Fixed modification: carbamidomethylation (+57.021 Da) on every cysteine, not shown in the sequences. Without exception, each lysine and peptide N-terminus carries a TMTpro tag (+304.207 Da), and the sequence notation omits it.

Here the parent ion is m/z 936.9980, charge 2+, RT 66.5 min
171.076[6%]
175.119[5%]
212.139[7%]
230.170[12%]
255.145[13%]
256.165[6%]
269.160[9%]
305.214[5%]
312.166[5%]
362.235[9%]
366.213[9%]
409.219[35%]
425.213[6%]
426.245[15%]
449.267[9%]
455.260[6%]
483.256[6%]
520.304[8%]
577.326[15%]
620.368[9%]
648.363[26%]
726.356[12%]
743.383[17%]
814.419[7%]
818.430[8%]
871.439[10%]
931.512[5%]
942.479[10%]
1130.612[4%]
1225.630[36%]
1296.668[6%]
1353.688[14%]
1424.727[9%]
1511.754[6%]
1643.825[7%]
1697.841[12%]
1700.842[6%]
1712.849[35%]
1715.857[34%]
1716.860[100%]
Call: GSAGAP[+15.9949]GIAGAP[+15.9949]GFPGPR (confidence 70%)
Precursor neutral mass: 1871.981 Da
Peak annotations:
171.076[6%] <internal P[+15.9949]G>
175.119[5%] <y1>
212.139[7%] <none>
230.170[12%] <none>
255.145[13%] <y2-NH3>
256.165[6%] <none>
269.160[9%] <none>
305.214[5%] <tag ion>
312.166[5%] <y3-NH3>
362.235[9%] <b1>
366.213[9%] <none>
409.219[35%] <y4-NH3>
425.213[6%] <none>
426.245[15%] <y4>
449.267[9%] <b2>
455.260[6%] <none>
483.256[6%] <internal P[+15.9949]GIAGA>
520.304[8%] <b3>
577.326[15%] <b4>
620.368[9%] <a5>
648.363[26%] <b5>
726.356[12%] <y7-NH3>
743.383[17%] <y7>
814.419[7%] <y8>
818.430[8%] <b7>
871.439[10%] <y9>
931.512[5%] <b8>
942.479[10%] <y10>
1130.612[4%] <b11>
1225.630[36%] <y13>
1296.668[6%] <y14>
1353.688[14%] <y15>
1424.727[9%] <y16>
1511.754[6%] <y17>
1643.825[7%] <none>
1697.841[12%] <none>
1700.842[6%] <none>
1712.849[35%] <none>
1715.857[34%] <none>
1716.860[100%] <none>

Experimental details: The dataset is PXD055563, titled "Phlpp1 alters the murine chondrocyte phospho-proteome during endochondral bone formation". Organism: Mus musculus. Experimental condition: material: chondrocytes; extract: total protein (unenriched); fraction: 02. The protease here was trypsin. MS used: Orbitrap Fusion Lumos.